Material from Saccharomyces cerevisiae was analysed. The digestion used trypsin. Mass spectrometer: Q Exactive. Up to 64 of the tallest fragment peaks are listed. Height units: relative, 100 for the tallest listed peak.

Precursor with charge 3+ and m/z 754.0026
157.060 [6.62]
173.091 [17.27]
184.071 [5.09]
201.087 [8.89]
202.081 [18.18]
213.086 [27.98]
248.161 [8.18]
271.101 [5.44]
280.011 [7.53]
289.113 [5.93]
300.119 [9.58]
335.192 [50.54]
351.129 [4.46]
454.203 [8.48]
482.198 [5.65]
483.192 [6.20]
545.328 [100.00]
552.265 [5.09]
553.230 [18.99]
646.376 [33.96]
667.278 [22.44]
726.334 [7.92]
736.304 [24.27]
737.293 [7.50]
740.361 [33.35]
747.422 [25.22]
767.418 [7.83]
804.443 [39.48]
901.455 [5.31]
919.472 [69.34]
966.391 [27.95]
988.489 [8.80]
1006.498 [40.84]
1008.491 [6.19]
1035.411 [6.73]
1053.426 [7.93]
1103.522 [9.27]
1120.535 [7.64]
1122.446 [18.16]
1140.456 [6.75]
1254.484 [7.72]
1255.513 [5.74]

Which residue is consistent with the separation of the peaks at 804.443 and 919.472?
The step is 115.029; asparagine (N) with deamidation has residue mass 115.027 and matches it.

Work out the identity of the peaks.
  248.161 y2
  335.192 y3
  545.328 y5
  646.376 y6
  747.422 y7
  804.443 y8
  919.472 y9
  1006.498 y10
  1120.535 y11
  201.087 b2
  482.198 b5
  553.230 b6
  667.278 b7
  966.391 b10
  1053.426 b11
  1140.456 b12
  1254.484 b13
  901.455 y9-H2O
  988.489 y10-H2O
  1103.522 y11-NH3
  552.265 y11-NH3(2+)
  736.304 b8-H2O
  737.293 b8-NH3
  1035.411 b11-H2O
  1122.446 b12-H2O
  173.091 a2
  454.203 a5
  184.071 int(NS-H2O)
  202.081 int(NS)
  213.086 int(PD)
  271.101 int(SSN-H2O)
  289.113 int(SSN)
  300.119 int(SPD)

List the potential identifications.
1. AEGSHANSPDSSNSN(deam)GTTPISTK (0.99)